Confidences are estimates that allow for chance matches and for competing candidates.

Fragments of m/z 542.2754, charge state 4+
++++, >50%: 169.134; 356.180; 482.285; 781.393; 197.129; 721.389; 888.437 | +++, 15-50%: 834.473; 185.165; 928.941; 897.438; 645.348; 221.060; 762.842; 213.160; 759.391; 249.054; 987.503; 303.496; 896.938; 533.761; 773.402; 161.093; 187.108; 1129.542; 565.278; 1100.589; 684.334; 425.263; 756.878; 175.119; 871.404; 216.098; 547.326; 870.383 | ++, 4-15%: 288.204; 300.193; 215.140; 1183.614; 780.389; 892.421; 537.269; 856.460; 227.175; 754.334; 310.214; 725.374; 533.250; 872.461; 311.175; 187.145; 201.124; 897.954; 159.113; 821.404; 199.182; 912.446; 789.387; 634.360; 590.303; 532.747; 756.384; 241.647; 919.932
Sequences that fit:
  PVISQEAGHM(ox)LVENYGHLR - 98%
Calculated mass: 2165.0688 Da | Precursor error: +1.7 ppm | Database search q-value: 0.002 | Protein match: DNA replication licensing factor Mcm6 (Mcm6, Q9V461) | Protein's organism: Drosophila melanogaster | Precursor neutral mass: 2165.072 Da | Residues the ladder does not order: P1-V2, S4-Q5, A7-M10
Peak annotations:
a_2	169.134
y_1	175.119
int VI-CO	185.165
b_2	197.129
int IS	201.124
int VI	213.160
int SQ	216.098
y_4++	241.647
y_2	288.204
int VIS	300.193
b_3	310.214
y_3	425.263
y_4	482.285
b_10++	533.761
b_11++	590.303
y_5	645.348
y_11-NH3++	684.334
y_13++	756.878
y_6	759.391
y_14++	821.404
y_7	888.437
y_16-CH4SO++	896.938
y_16-CH4SO++ isotope	897.438
y_16-H2O++	919.932
y_16++	928.941
y_8	987.503
y_9	1100.589

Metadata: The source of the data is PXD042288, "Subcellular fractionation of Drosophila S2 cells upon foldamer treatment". This sample is of Drosophila melanogaster origin. Proteolytic enzyme: trypsin. Acquisition details: instrument Q Exactive HF, fragmentation HCD.